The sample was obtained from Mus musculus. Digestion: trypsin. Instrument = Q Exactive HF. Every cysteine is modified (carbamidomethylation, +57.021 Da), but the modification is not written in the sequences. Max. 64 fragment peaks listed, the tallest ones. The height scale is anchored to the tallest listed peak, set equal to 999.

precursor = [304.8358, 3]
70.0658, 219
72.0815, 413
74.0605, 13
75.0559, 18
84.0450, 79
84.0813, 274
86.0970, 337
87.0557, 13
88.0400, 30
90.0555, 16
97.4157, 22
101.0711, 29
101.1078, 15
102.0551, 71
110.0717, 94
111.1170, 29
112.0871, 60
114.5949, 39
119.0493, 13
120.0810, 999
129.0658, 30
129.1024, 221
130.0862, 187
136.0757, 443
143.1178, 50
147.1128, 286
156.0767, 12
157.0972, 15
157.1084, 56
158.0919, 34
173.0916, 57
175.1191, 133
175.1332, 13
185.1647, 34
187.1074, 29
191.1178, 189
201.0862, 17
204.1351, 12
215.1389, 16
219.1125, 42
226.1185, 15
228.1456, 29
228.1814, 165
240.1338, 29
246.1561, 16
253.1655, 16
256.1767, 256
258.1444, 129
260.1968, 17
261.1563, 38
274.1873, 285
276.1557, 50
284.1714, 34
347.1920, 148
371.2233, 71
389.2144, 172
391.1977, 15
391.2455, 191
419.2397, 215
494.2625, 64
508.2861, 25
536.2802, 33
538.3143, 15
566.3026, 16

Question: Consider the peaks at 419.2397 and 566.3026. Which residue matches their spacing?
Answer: The distance between the peaks is 147.0629, which fits the residue mass of phenylalanine (F), 147.0684.

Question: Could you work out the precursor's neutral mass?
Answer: It is 911.486 Da, since (m/z − 1.00728) × 3 gives that value.

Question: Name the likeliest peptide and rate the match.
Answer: RVYFAEK
ID confidence: high, 99%

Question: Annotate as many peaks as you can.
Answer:
72.0815	Imm-V
74.0605	y1^2
84.0450	Imm-E-18
84.0813	Imm-K-17
101.1078	Imm-K
102.0551	Imm-E
112.0871	Imm-R-17
120.0810	b2-17^2
129.1024	y1-18
130.0862	y1-17
136.0757	Imm-Y
147.1128	y1
173.0916	internal AE-28
191.1178	internal FA-28
201.0862	internal AE
219.1125	internal FA
228.1814	a2
256.1767	b2
258.1444	y2-18
276.1557	y2
347.1920	y3
391.2455	a3
419.2397	b3
494.2625	y4
538.3143	a4
566.3026	b4

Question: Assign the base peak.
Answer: m/z 120.0810 represents b2-17^2, namely the first 2 residues (RV), charge 2+ after loss of ammonia.

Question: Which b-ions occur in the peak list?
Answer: b2, b3 and b4.

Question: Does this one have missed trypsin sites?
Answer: The sequence shows 1: after R1.

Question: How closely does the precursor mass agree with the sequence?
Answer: theoretical_mz=304.8361; error=-1.0 ppm.